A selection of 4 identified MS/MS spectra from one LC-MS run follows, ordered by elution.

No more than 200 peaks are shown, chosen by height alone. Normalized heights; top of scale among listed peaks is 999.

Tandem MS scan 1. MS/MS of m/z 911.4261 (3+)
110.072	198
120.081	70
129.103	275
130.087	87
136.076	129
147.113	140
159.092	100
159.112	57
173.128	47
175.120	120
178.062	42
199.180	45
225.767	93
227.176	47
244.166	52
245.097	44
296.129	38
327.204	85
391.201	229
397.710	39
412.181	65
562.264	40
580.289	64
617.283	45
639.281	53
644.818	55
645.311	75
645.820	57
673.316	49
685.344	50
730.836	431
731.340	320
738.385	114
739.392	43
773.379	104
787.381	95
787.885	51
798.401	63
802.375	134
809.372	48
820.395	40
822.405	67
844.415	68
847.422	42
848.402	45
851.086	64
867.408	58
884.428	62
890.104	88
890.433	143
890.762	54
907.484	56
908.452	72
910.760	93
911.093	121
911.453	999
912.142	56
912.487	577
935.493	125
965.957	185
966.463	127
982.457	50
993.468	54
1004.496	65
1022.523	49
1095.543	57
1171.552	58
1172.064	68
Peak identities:
- y1 +K, 147.113
- y3 +PM[Oxidation], 391.201
- y7, 802.375
- b5, 685.344
- b6 +H, 822.405
- b7 +L, 935.493
- b8 +S, 1022.523
- b9++ +H, 580.289
- b10++ +E, 644.818
- b11++ +G, 673.316
- b12++ +D, 730.836
- b13++ +I, 787.381
- b15++ +LE, 908.452
- b16++ +D, 965.957
- b20++, 1171.552
- y1-H2O, 129.103
- y1-NH3, 130.087
- y3-CH4SO, 327.204
- y7-CH4SO, 738.385
- y9-CH4SO, 982.457
- y10-CH4SO, 1095.543
- b8-H2O, 1004.496
- precursor-CH4SO+++, 890.104
- IL-CO internal, 199.180
- IL internal, 227.176
- PM[Oxidation] internal, 245.097
- H immonium, 110.072
- W immonium, 159.092
- b12++ M+1, 731.340
- y7-CH4SO M+1, 739.392
- b13++ M+1, 787.885
- precursor-CH4SO+++ M+1, 890.433
- precursor-CH4SO+++ M+2, 890.762
- b16++ M+1, 966.463
- b20++ M+1, 1172.064
Sequence: DRNLWHLSHEGDILEDPANEPM[Oxidation]K
Match confidence: 99%

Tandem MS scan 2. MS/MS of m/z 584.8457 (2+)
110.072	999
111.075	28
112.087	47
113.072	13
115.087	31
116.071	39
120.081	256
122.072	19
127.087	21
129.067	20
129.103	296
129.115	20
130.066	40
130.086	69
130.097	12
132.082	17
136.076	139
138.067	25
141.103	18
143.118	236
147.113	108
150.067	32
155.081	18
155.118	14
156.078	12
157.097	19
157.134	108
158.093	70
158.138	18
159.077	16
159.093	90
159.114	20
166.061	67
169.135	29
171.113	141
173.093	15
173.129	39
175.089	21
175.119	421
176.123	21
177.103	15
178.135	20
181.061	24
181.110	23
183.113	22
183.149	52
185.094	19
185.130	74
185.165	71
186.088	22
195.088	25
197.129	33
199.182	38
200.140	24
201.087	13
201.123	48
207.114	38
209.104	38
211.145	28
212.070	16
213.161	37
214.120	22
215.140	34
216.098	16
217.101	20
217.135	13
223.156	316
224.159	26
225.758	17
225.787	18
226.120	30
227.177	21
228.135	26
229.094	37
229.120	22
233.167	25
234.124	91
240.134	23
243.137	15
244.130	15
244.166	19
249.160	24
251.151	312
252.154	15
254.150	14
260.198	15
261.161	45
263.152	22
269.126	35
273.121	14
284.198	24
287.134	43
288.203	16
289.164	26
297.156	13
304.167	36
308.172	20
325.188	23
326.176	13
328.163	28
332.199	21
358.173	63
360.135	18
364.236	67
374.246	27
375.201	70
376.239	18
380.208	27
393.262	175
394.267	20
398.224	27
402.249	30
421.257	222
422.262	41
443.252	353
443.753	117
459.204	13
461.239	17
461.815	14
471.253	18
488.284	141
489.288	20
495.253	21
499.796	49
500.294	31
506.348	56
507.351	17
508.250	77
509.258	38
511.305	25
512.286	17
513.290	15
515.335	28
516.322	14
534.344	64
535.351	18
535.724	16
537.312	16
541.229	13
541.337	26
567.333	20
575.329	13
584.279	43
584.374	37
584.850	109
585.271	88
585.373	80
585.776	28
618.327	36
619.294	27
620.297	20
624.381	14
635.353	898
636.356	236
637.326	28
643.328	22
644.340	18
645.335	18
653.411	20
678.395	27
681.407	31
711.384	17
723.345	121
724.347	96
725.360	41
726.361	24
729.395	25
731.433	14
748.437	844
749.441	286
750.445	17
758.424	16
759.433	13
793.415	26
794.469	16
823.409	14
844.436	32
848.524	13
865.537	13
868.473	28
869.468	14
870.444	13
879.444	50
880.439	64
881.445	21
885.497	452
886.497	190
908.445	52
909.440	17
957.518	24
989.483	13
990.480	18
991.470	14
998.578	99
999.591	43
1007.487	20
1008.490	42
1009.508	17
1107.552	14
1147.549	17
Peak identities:
- y1 +R, 175.119
- y3 +AE, 375.201
- y4 +L, 488.284
- y5 +F, 635.353
- y6 +I, 748.437
- y7 +H, 885.497
- y7++, 443.252
- y8 +L, 998.578
- y8++, 499.796
- b2 +GL, 171.113
- b3 +L, 284.198
- b4 +H, 421.257
- b5 +I, 534.344
- b6 +F, 681.407
- b8 +LA, 865.537
- y1-NH3, 158.093
- y2-NH3, 287.134
- y3-NH3, 358.173
- y4-NH3, 471.253
- y5-NH3, 618.327
- y7-NH3, 868.473
- b6-H2O++, 332.199
- a2, 143.118
- a4, 393.262
- a5, 506.348
- a6, 653.411
- precursor++, 584.850
- LA-CO internal, 157.134
- AE-CO internal, 173.093
- LA internal, 185.130
- LL-CO internal, 199.182
- AE internal, 201.087
- LH-CO internal, 223.156
- LL internal, 227.177
- IF-CO internal, 233.167
- LH internal, 251.151
- IF internal, 261.161
- LLH internal, 364.236
- IFL internal, 374.246
- FLAE internal, 461.239
- LHIF internal, 511.305
- H immonium, 110.072
- R-NH3 immonium, 112.087
- F immonium, 120.081
- R immonium, 129.115
- H immonium M+1, 111.075
- LA-CO internal M+1, 158.138
- y1 M+1, 176.123
- LH-CO internal M+1, 224.159
- LH internal M+1, 252.154
- a4 M+1, 394.267
- b4 M+1, 422.262
- y7++ M+1, 443.753
- y4 M+1, 489.288
- y8++ M+1, 500.294
- a5 M+1, 507.351
- b5 M+1, 535.351
- y5 M+1, 636.356
- y6 M+1, 749.441
- y6 M+2, 750.445
- y7 M+1, 886.497
Sequence: GLLHIFLAER
Match confidence: 99%

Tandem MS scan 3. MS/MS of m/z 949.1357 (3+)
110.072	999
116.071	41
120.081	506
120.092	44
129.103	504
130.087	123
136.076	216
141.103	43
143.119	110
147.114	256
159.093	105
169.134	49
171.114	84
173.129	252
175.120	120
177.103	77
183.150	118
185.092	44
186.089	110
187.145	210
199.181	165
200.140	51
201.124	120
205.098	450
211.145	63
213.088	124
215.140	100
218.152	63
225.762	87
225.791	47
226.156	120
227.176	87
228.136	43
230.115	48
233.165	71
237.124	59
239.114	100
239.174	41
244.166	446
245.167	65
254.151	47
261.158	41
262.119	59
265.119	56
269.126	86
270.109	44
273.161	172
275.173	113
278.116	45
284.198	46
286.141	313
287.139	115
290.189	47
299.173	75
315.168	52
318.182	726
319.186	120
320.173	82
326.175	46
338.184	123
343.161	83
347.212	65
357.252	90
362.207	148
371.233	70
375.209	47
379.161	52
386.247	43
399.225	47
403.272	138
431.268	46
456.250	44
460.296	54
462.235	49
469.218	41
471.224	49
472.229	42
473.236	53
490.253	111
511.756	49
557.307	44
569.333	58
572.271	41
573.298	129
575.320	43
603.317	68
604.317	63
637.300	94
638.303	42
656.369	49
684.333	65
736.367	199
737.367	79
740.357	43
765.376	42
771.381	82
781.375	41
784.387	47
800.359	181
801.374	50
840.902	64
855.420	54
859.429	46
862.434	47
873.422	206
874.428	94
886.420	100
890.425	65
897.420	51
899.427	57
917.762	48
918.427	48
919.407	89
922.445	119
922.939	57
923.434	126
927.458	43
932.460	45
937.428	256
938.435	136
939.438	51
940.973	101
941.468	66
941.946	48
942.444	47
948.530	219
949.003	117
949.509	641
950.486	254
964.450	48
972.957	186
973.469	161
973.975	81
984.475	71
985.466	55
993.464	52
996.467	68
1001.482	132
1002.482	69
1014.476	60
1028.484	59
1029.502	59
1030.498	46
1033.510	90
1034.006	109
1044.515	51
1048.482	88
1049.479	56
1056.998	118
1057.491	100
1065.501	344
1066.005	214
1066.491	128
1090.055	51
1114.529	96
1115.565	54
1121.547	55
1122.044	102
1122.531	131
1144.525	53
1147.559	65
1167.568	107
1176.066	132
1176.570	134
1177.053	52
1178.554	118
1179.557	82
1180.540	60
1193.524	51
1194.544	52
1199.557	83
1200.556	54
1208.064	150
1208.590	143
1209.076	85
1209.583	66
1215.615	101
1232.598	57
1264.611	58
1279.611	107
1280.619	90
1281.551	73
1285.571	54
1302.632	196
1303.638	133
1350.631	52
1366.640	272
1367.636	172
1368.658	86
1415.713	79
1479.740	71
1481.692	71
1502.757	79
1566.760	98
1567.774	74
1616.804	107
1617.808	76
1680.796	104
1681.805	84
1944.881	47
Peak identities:
- y1 +K, 147.114
- y2 +A, 218.152
- y3 +G, 275.173
- y4 +S, 362.207
- y5 +Q, 490.253
- y6 +M[Oxidation], 637.300
- y7 +Y, 800.359
- y8 +H, 937.428
- y8++, 469.218
- y10 +LQ, 1178.554
- y13++ +LST, 740.357
- y15 +NS, 1680.796
- y15++, 840.902
- y16++ +Y, 922.445
- y17 +T, 1944.881
- y17++, 972.957
- y19++ +GQ, 1065.501
- y20++ +L, 1122.044
- y22++ +GD, 1208.064
- y23++ +I, 1264.611
- b2 +FG, 205.098
- b3 +I, 318.182
- b4 +I, 431.268
- b6 +GD, 603.317
- b12, 1279.611
- b13 +S, 1366.640
- b14 +L, 1479.740
- b15 +S, 1566.760
- y1-H2O, 129.103
- y1-NH3, 130.087
- y2-H2O, 200.140
- y2-NH3, 201.124
- y5-NH3, 473.236
- y5-NH3++, 237.124
- y6-CH4SO, 573.298
- y7-CH4SO, 736.367
- y8-CH4SO, 873.422
- y8-H2O, 919.407
- y9-CH4SO, 1001.482
- y11-CH4SO, 1215.615
- y14-CH4SO, 1502.757
- y15-CH4SO, 1616.804
- y17-NH3++, 964.450
- y18-NH3++, 1028.484
- y19-NH3++, 1056.998
- y22-CH4SO++, 1176.066
- y22-NH3++, 1199.557
- b11-H2O, 1147.559
- a2, 177.103
- a3, 290.189
- a4, 403.272
- a6, 575.320
- GI-CO internal, 143.119
- GI internal, 171.114
- GQ internal, 186.089
- TL-CO internal, 187.145
- II-CO internal, 199.181
- TL internal, 215.140
- II internal, 227.176
- QT internal, 230.115
- TY internal, 265.119
- YN internal, 278.116
- GII internal, 284.198
- IGD internal, 286.141
- LGQ internal, 299.173
- NSL internal, 315.168
- GDLG internal, 343.161
- TYN internal, 379.161
- IIGD internal, 399.225
- H immonium, 110.072
- F immonium, 120.081
- Y immonium, 136.076
- b3 M+1, 319.186
- y6 M+1, 638.303
- y7-CH4SO M+1, 737.367
- y8-CH4SO M+1, 874.428
- y16++ M+1, 922.939
- y8 M+1, 938.435
- y8 M+2, 939.438
- y9-CH4SO M+1, 1002.482
- y19-NH3++ M+1, 1057.491
- y19++ M+1, 1066.005
- y22-CH4SO++ M+1, 1176.570
- y10 M+1, 1179.557
- b12 M+1, 1280.619
- b13 M+1, 1367.636
- b15 M+1, 1567.774
- y15-CH4SO M+1, 1617.808
- y15 M+1, 1681.805
Sequence: FGIIGDLGQTYNSLSTLQHYM[Oxidation]QSGAK
Match confidence: 99%

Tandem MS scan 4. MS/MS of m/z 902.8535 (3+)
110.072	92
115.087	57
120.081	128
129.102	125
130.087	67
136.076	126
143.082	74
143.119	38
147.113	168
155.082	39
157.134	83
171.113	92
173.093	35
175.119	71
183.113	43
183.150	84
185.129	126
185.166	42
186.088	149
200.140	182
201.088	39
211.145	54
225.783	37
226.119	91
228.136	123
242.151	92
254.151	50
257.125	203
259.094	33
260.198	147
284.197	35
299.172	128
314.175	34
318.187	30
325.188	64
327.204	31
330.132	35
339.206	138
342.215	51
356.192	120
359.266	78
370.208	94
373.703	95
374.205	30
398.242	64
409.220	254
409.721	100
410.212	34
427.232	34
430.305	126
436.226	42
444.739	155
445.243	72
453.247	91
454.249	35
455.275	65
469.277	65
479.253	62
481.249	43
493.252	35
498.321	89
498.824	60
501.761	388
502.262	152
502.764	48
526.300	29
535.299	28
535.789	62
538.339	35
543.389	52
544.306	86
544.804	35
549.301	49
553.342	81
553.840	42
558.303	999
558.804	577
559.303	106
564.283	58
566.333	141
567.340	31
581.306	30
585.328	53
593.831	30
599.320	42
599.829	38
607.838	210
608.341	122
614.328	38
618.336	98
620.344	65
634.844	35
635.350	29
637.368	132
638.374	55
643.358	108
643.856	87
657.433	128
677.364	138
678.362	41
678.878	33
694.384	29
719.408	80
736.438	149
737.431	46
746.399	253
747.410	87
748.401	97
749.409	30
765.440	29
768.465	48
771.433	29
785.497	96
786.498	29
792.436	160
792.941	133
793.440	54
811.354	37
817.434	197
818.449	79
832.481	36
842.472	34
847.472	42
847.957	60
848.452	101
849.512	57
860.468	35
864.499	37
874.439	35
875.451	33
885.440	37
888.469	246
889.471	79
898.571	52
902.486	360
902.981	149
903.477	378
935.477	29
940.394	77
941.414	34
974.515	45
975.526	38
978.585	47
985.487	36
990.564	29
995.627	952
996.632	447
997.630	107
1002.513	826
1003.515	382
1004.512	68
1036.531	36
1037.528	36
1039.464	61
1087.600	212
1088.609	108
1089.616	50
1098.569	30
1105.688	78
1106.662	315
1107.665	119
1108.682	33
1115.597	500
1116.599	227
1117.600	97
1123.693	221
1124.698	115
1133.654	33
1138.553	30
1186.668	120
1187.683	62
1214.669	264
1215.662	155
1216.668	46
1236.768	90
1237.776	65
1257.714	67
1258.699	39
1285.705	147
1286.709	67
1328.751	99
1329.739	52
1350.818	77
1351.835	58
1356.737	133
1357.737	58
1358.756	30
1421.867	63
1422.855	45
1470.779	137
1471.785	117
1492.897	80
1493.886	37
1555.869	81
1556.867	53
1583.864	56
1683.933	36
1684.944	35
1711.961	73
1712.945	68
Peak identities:
- y1 +K, 147.113
- y2 +L, 260.198
- y3 +V, 359.266
- y4 +A, 430.305
- y5 +L, 543.389
- y6 +N, 657.433
- y7 +Q, 785.497
- y8 +L, 898.571
- y9 +P, 995.627
- y9++, 498.321
- y10 +Q, 1123.693
- y11 +I, 1236.768
- y12 +N, 1350.818
- y13 +A, 1421.867
- y14 +A, 1492.897
- b4, 455.275
- b4++, 228.136
- b5 +Y, 618.336
- b6 +Q, 746.399
- b6++, 373.703
- b7 +A, 817.434
- b7++, 409.220
- b8 +A, 888.469
- b8++, 444.739
- b9 +N, 1002.513
- b9++, 501.761
- b10 +I, 1115.597
- b10++, 558.303
- b11 +V, 1214.669
- b11++, 607.838
- b12 +A, 1285.705
- b12++, 643.358
- b13 +A, 1356.737
- b13++, 678.878
- b14 +N, 1470.779
- b15 +I, 1583.864
- b15++, 792.436
- y1-H2O, 129.102
- y1-NH3, 130.087
- y7-NH3, 768.465
- y9-NH3, 978.585
- y10-NH3, 1106.662
- b8-NH3++, 436.226
- b9-NH3, 985.487
- b9-NH3++, 493.252
- b10-NH3, 1098.569
- b10-H2O++, 549.301
- b11-NH3++, 599.320
- b12-NH3++, 634.844
- b16-H2O++, 847.472
- b16-NH3++, 847.957
- a9, 974.515
- a10, 1087.600
- a11, 1186.668
- a12, 1257.714
- a13, 1328.751
- a15, 1555.869
- AA-CO internal, 115.087
- AA internal, 143.082
- VA-CO internal, 143.119
- AI-CO internal, 157.134
- VA internal, 171.113
- PL-CO internal, 183.150
- AI internal, 185.129
- AN internal, 186.088
- PL internal, 211.145
- QP internal, 226.119
- IQ internal, 242.151
- AAN internal, 257.125
- IVA internal, 284.197
- AIN internal, 299.172
- NIV internal, 327.204
- IQP internal, 339.206
- NIQ internal, 356.192
- AANI internal, 370.208
- ANIV internal, 398.242
- ANIQ internal, 427.232
- NIQP internal, 453.247
- LQNL internal, 469.277
- PLQNL internal, 566.333
- PLQNLA internal, 637.368
- Y immonium, 136.076
- b6++ M+1, 374.205
- b7++ M+1, 409.721
- b8++ M+1, 445.243
- NIQP internal M+1, 454.249
- y9++ M+1, 498.824
- b9++ M+1, 502.262
- b9++ M+2, 502.764
- b10++ M+1, 558.804
- b10++ M+2, 559.303
- PLQNL internal M+1, 567.340
- b11++ M+1, 608.341
- b12-NH3++ M+1, 635.350
- PLQNLA internal M+1, 638.374
- b12++ M+1, 643.856
- y7 M+1, 786.498
- b15++ M+1, 792.941
- b15++ M+2, 793.440
- b16-NH3++ M+1, 848.452
- b8 M+1, 889.471
- a9 M+1, 975.526
- y9 M+1, 996.632
- y9 M+2, 997.630
- b9 M+1, 1003.515
- b9 M+2, 1004.512
- a10 M+1, 1088.609
- a10 M+2, 1089.616
- y10-NH3 M+1, 1107.665
- b10 M+1, 1116.599
- b10 M+2, 1117.600
- y10 M+1, 1124.698
- b11 M+1, 1215.662
- b11 M+2, 1216.668
- y11 M+1, 1237.776
- b12 M+1, 1286.709
- b13 M+1, 1357.737
- b14 M+1, 1471.785
- a15 M+1, 1556.867
Sequence: RAINYQAANIVAANIQPLQNLAVLK
Match confidence: 99%

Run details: Cleaved with trypsin. MS2 fragmentation method: HCD.